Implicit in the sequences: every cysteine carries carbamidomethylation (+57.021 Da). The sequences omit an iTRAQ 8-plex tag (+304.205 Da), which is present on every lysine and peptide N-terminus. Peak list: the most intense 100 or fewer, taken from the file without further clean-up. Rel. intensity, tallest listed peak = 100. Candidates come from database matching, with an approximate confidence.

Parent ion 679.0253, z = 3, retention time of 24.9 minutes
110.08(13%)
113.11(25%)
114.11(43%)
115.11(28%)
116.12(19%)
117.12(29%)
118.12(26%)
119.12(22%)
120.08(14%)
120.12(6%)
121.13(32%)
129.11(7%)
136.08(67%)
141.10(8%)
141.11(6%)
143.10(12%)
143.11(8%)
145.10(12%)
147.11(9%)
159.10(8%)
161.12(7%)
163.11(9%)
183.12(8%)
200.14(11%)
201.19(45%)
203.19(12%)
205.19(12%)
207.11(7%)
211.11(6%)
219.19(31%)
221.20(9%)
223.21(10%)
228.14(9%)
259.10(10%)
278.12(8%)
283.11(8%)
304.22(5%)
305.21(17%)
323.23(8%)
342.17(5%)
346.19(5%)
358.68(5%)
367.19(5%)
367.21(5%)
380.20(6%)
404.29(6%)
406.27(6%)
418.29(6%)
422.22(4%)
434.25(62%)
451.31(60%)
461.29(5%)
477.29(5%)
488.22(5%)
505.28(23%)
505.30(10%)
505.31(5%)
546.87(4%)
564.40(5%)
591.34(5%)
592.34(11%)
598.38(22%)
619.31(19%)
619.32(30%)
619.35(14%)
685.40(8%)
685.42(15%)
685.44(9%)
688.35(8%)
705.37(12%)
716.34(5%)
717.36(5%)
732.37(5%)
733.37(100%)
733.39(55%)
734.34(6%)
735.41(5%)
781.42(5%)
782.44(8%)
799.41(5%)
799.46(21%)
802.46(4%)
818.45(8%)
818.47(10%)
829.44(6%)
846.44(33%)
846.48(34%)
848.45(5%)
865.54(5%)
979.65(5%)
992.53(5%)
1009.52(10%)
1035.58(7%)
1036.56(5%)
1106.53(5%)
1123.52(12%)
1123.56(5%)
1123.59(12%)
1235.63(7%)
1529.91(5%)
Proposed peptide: EANNLYNLNSFK
P(correct): 99%
Lower-ranked matches: none found
Modified residues: only the fixed ones | Theoretical neutral mass: 2034.0996 Da | Precursor mass error: -22.3 ppm | Cleavages seen: 11 of 11 | Residues whose order the peaks leave open: none
Peak identities:
y1 451.31
y2 598.38
y3 685.42
y4 799.46
b1 434.25
b2 505.30
b3 619.32
b4 733.37
b5 846.48
b6 1009.52
b7 1123.56
y4-NH3 782.44
y6-NH3^2 505.28
b4-NH3 716.34
b5-NH3 829.44
b7-NH3 1106.53
a1 406.27
a2 477.29
a3 591.34
a5 818.47
whole tag 305.21
tag reporter 113.11
tag reporter 114.11
tag reporter 115.11
tag reporter 116.12
tag reporter 117.12
tag reporter 118.12
tag reporter 119.12
tag reporter M+1 120.12

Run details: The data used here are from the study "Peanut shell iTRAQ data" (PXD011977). The origin of the sample is Arachis hypogaea. Recorded for this sample: run type: fraction series; material: shell; extract: high-pH reversed-phase peptide fraction; itraq channels: mixed treatment conditions. The peptides come from proteins digested with trypsin. Instrument used: TripleTOF 5600.